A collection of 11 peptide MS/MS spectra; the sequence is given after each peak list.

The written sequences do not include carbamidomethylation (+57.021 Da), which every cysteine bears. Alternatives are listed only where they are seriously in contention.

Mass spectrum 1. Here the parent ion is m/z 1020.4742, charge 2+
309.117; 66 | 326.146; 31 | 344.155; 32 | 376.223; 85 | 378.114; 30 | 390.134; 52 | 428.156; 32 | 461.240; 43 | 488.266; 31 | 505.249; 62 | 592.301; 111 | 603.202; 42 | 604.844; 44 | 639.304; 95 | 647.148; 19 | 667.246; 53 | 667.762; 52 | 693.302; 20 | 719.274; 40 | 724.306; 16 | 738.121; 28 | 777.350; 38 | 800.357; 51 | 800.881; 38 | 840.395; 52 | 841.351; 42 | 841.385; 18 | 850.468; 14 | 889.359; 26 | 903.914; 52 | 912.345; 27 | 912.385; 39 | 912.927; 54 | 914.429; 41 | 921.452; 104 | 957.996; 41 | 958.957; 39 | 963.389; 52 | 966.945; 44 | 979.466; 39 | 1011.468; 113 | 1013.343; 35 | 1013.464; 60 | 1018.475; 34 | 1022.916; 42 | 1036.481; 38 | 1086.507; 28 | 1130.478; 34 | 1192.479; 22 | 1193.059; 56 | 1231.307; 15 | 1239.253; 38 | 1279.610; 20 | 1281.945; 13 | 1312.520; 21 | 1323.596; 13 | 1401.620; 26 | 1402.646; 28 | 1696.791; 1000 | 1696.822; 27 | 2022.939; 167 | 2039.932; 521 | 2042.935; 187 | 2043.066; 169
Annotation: {"376.223": "y4", "592.301": "y6 +SE", "921.452": "y9 +TLD", "1401.620": "y13", "800.357": "y15++ +PT", "1696.791": "y16 +P", "912.927": "y17++ +Q", "344.155": "b3 +QSQ", "639.304": "b6 +PPT", "840.395": "y16-NH3++", "903.914": "y17-H2O++", "326.146": "b3-H2O", "1011.468": "precursor-H2O++", "2039.932": "precursor"}
Match: QSQPPTSETYTLDSEGATK (confidence 90%)
Monoisotopic mass: 2038.9331 Da
Bond coverage: 7 of 18

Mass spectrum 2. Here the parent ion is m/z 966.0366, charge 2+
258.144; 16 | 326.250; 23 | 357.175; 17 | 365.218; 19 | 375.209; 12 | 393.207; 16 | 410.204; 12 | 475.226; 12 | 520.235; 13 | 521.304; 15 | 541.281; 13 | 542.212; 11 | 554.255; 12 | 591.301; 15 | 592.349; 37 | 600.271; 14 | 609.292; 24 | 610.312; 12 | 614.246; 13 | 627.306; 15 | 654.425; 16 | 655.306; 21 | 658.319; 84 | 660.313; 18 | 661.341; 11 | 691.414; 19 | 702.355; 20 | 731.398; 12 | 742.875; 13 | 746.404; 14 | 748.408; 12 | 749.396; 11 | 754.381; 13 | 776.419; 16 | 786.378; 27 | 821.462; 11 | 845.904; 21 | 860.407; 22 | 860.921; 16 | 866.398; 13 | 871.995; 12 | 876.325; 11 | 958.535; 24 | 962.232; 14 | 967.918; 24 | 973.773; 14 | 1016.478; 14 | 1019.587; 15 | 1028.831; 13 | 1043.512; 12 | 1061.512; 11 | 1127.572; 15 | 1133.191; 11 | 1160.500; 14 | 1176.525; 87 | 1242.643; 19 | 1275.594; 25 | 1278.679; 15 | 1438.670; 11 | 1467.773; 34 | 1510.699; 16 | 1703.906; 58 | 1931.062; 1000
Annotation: {"365.218": "y3 +AFK", "521.304": "y5 +GV", "592.349": "y6 +A", "691.414": "y7 +V", "1019.587": "y10 +SQL", "731.398": "y14++", "1703.906": "y17 +QGG", "1127.572": "b11", "1467.773": "b15", "1931.062": "precursor"}
Match: KVQGGALEESQLVAGVAFK (confidence 90%)
Monoisotopic mass: 1930.0524 Da
Bond coverage: 9 of 18

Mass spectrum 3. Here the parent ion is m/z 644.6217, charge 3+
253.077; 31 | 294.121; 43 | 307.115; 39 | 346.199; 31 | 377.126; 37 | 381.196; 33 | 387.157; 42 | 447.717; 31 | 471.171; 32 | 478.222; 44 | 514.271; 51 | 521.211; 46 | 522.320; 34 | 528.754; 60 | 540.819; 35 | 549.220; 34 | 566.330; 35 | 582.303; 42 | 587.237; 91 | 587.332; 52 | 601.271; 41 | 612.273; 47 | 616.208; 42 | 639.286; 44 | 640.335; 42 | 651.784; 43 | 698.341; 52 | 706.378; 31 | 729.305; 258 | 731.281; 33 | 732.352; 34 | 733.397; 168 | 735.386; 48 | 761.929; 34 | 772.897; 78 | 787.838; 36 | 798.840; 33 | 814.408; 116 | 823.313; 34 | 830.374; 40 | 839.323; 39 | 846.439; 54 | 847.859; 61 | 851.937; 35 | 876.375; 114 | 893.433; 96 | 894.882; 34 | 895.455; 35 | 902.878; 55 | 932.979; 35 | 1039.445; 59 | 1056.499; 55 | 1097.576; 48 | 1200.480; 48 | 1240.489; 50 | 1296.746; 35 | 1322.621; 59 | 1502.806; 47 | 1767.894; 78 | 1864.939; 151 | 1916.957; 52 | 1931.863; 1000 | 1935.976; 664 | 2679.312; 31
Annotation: {"733.397": "y6", "893.433": "y7 +C", "1056.499": "y8 +Y", "528.754": "y8++", "729.305": "b6", "876.375": "b7 +F", "1039.445": "b8 +Y", "549.220": "b5-NH3", "1931.863": "precursor"}
Match: KGGYCYFYCFSSHKK (confidence 90%)
Monoisotopic mass: 1930.8495 Da
Bond coverage: 4 of 14

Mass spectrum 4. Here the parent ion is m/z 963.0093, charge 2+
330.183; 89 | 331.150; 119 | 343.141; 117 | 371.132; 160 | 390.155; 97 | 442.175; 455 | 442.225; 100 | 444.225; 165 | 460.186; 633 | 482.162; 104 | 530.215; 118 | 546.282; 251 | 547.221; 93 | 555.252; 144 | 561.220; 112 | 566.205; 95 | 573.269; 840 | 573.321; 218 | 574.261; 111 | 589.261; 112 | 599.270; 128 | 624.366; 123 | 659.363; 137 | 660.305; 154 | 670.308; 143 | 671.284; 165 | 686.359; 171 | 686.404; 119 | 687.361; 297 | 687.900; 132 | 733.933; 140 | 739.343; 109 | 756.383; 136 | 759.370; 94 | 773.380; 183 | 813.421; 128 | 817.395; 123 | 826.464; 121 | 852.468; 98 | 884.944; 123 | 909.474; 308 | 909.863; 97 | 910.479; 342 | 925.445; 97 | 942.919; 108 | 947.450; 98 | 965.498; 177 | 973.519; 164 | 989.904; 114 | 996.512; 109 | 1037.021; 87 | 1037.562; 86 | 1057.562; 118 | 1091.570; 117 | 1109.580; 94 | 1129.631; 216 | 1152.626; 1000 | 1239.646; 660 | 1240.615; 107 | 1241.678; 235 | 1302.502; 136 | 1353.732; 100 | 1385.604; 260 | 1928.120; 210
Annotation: {"573.321": "y5", "686.404": "y6 +L", "1152.626": "y11", "1239.646": "y12 +S", "460.186": "b4", "573.269": "b5 +I", "686.359": "b6 +L", "773.380": "b7 +S", "1037.562": "y10-H2O", "371.132": "b3-H2O", "442.175": "b4-H2O", "555.252": "b5-H2O", "444.225": "int(MQAI)"}
Match: EMQAILSPGPSQLTLDPK (confidence 90%)
Monoisotopic mass: 1923.9976 Da
Bond coverage: 6 of 17

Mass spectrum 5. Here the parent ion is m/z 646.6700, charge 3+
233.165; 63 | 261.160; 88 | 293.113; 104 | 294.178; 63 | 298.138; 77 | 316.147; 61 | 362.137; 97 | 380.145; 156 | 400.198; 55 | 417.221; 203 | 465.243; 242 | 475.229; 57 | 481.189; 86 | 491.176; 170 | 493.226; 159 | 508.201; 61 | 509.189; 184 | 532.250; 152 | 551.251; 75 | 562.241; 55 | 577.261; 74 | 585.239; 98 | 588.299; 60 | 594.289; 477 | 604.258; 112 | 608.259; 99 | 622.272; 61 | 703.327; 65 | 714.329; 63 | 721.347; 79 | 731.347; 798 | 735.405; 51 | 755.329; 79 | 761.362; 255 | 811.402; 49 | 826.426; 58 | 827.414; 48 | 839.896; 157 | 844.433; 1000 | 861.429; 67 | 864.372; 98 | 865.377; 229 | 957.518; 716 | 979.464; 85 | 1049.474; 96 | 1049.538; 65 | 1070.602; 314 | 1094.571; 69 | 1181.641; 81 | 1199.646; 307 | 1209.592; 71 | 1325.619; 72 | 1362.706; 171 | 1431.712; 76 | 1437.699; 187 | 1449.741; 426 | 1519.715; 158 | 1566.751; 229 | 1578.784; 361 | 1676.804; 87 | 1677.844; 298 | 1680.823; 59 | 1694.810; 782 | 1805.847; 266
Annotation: {"294.178": "y2 +FK", "465.243": "y4 +GN", "594.289": "y5 +E", "731.347": "y6 +H", "844.433": "y7 +L", "957.518": "y8 +I", "1070.602": "y9 +L", "1199.646": "y10 +E", "1362.706": "y11 +Y", "1449.741": "y12 +S", "1578.784": "y13 +E", "1677.844": "y14 +V", "261.160": "b2 +IF", "1094.571": "b9", "577.261": "y5-NH3", "714.329": "y6-NH3", "826.426": "y7-H2O", "827.414": "y7-NH3", "1181.641": "y10-H2O", "1431.712": "y12-H2O", "721.347": "b6-H2O", "233.165": "a2", "293.113": "int(YE)", "362.137": "int(ESY-H2O)", "380.145": "int(ESY)", "493.226": "int(SYEL)", "509.189": "int(ESYE)"}
Match: IFVESYELILHEGNFK (confidence 99%)
Monoisotopic mass: 1936.9935 Da
Bond coverage: 12 of 15

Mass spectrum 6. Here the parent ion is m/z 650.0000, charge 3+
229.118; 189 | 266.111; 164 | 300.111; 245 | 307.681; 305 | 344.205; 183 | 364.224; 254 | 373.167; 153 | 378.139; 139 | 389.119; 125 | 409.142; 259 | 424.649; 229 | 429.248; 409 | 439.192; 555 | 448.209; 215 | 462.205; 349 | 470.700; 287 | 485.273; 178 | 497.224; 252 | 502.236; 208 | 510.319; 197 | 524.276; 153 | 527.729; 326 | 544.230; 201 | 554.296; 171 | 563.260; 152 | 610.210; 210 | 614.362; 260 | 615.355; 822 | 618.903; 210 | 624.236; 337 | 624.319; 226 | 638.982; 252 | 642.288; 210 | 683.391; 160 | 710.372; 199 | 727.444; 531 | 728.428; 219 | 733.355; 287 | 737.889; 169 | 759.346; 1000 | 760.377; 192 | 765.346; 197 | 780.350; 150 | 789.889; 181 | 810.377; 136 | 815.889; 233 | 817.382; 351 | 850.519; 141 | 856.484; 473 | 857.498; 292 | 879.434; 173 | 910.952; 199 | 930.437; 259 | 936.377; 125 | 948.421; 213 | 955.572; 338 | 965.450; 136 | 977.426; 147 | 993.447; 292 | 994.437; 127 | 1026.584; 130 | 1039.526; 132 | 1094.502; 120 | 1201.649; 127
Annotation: {"429.248": "y4", "614.362": "y6 +GK", "307.681": "y6++", "727.444": "y7 +L", "364.224": "y7++", "856.484": "y8 +E", "955.572": "y9 +V", "1026.584": "y10 +A", "485.273": "b4", "759.346": "b6 +CN", "993.447": "b8 +YA", "497.224": "b8++", "760.377": "b13++", "965.450": "a8"}
Match: KLENCNYAVELGKNPAK (confidence 99%)
Monoisotopic mass: 1946.9884 Da
Bond coverage: 8 of 16

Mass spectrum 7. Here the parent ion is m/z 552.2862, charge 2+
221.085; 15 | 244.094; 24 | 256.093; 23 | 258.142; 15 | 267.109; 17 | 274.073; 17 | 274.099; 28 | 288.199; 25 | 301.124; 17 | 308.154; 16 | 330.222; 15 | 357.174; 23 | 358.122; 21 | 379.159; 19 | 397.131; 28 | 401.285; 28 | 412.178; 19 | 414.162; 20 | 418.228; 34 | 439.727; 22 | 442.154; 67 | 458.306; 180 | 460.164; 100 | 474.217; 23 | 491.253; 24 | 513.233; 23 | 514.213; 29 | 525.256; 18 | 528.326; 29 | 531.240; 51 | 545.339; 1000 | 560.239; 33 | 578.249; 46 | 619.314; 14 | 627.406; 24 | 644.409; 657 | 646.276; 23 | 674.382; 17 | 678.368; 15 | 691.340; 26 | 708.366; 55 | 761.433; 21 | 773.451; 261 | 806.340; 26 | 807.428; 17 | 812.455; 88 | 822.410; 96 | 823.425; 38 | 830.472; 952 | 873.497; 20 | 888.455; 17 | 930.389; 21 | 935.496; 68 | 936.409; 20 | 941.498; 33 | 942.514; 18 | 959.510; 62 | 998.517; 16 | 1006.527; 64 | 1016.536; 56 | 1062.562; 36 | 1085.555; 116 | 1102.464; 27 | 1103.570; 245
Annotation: {"288.199": "y2 +LR", "401.285": "y3 +L", "458.306": "y4 +G", "545.339": "y5 +S", "644.409": "y6 +V", "773.451": "y7 +E", "830.472": "y8 +G", "959.510": "y9 +E", "1016.536": "y10 +G", "274.099": "b3 +SGE", "460.164": "b5 +GE", "646.276": "b7 +VS", "812.455": "y8-H2O", "941.498": "y9-H2O", "998.517": "y10-H2O", "256.093": "b3-H2O", "442.154": "b5-H2O", "1103.570": "precursor", "244.094": "int(GEG)", "258.142": "int(SGL)"}
Match: SGEGEVSGLLR (confidence 99%)
Monoisotopic mass: 1102.5619 Da
Bond coverage: 9 of 10

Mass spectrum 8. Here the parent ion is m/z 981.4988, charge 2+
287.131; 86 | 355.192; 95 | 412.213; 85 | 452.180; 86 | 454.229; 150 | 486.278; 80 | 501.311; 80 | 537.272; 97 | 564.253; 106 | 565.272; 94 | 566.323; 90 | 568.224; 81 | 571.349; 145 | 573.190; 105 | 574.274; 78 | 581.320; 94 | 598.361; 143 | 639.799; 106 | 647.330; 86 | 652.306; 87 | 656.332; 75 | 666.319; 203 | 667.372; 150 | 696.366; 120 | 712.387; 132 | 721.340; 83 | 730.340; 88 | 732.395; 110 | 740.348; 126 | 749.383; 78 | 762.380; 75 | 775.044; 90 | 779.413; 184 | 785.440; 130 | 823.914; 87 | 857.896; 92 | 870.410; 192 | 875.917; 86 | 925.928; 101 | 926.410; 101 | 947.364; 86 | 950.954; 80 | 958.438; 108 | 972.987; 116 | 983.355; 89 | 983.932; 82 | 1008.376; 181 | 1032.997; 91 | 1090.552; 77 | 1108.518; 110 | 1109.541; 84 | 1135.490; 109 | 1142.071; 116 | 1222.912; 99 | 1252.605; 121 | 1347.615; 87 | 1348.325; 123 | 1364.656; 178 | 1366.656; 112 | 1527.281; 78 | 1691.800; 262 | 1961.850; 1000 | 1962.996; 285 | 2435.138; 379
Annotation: {"537.272": "y4", "666.319": "y5 +E", "779.413": "y6 +L", "1108.518": "y9 +EEA", "1364.656": "y12 +NAA", "598.361": "b6", "712.387": "b7 +N", "762.380": "y6-NH3", "1347.615": "y12-NH3", "581.320": "b6-NH3", "972.987": "precursor-NH3++"}
Match: VVATNLNAAEEALEAYQR (confidence 90%)
Monoisotopic mass: 1960.9854 Da
Bond coverage: 6 of 17

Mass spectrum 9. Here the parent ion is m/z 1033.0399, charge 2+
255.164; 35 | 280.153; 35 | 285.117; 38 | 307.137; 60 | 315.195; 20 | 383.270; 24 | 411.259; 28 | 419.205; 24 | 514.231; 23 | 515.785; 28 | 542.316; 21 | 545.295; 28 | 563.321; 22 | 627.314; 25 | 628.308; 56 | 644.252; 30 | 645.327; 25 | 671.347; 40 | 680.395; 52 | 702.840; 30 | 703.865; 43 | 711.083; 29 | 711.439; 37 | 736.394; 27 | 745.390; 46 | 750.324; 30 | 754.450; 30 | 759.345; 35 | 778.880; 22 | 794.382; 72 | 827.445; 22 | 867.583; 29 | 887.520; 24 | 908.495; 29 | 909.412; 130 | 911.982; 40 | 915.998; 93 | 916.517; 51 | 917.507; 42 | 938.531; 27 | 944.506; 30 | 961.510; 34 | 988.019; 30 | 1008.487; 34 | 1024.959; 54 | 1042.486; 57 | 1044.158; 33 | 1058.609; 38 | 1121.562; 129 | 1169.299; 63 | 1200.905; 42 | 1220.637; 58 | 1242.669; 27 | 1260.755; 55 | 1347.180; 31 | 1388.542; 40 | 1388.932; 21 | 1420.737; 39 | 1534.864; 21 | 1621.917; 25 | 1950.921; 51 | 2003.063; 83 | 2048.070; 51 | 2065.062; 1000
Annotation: {"307.137": "y2 +CK", "794.382": "y6", "909.412": "y7 +D", "1008.487": "y8 +V", "1121.562": "y9 +L", "1220.637": "y10 +V", "1420.737": "y12 +VT", "915.998": "y16++", "645.327": "b6", "944.506": "b9 +VTV", "514.231": "b5-H2O", "627.314": "b6-H2O", "680.395": "b7-CH4SO", "827.445": "b8-H2O", "916.517": "a9", "2065.062": "precursor"}
Match: M(ox)SPLSIVTVLVDKIDMCK (confidence 90%)
Monoisotopic mass: 2064.0669 Da
Bond coverage: 8 of 17

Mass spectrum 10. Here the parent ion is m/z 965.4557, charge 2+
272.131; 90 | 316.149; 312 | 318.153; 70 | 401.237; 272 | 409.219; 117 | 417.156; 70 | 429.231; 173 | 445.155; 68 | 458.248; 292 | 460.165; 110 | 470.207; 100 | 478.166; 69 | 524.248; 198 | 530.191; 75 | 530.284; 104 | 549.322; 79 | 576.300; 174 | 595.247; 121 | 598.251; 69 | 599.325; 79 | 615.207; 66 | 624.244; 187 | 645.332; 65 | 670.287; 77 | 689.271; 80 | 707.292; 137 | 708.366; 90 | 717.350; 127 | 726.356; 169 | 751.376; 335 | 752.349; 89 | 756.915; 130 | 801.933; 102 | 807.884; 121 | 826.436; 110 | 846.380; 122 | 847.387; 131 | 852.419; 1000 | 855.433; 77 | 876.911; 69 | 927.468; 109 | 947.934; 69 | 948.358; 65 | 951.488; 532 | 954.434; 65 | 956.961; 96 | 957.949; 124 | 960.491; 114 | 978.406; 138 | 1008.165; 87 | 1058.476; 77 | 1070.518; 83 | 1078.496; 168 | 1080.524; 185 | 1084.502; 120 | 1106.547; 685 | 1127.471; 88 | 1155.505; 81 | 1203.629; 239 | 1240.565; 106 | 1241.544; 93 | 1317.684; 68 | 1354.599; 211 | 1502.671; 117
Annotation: {"458.248": "y3 +PWR", "717.350": "y5 +CV", "846.380": "y6 +E", "1106.547": "y8 +FL", "624.244": "b5", "1084.502": "b9", "645.332": "y10-NH3++", "478.166": "b4-H2O", "707.292": "b6-H2O", "847.387": "y6 isotope"}
Match: FCTSQTVFLECVPWR (confidence 90%)
Monoisotopic mass: 1928.8913 Da
Bond coverage: 5 of 14

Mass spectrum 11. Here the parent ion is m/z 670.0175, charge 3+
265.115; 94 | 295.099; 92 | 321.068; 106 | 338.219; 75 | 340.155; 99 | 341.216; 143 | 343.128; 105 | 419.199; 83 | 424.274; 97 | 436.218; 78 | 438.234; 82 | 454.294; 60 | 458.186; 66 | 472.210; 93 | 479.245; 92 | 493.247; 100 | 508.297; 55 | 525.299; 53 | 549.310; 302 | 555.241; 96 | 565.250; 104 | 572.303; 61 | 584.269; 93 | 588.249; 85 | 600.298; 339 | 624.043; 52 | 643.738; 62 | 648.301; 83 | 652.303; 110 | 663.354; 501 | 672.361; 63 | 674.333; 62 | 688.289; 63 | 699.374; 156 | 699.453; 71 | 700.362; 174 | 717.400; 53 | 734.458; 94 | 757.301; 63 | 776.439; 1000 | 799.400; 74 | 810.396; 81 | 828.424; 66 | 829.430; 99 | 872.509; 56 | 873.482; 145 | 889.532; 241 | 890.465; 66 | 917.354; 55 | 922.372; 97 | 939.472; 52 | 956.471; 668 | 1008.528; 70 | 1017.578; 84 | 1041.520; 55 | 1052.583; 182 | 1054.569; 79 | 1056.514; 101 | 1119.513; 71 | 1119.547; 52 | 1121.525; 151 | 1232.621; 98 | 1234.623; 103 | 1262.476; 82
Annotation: {"549.310": "y4", "663.354": "y5 +N", "776.439": "y6 +L", "889.532": "y7 +L", "1052.583": "y8 +Y", "600.298": "b5", "699.374": "b6 +V", "956.471": "b8 +QE", "1119.547": "b9 +Y", "1232.621": "b10 +L", "419.199": "y3-NH3", "872.509": "y7-NH3", "338.219": "b3-H2O", "810.396": "b7-NH3", "572.303": "a5", "341.216": "int(LLN)", "458.186": "int(NDEV)"}
Match: KLNDEVQEYLLNLFNR (confidence 90%)
Monoisotopic mass: 2007.0425 Da
Bond coverage: 7 of 15

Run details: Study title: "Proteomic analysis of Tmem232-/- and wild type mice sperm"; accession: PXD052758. Taxon: Mus musculus. Digestion enzyme: trypsin. Spectrometer: timsTOF Pro. Note that fragments of known charge are reported as if singly charged.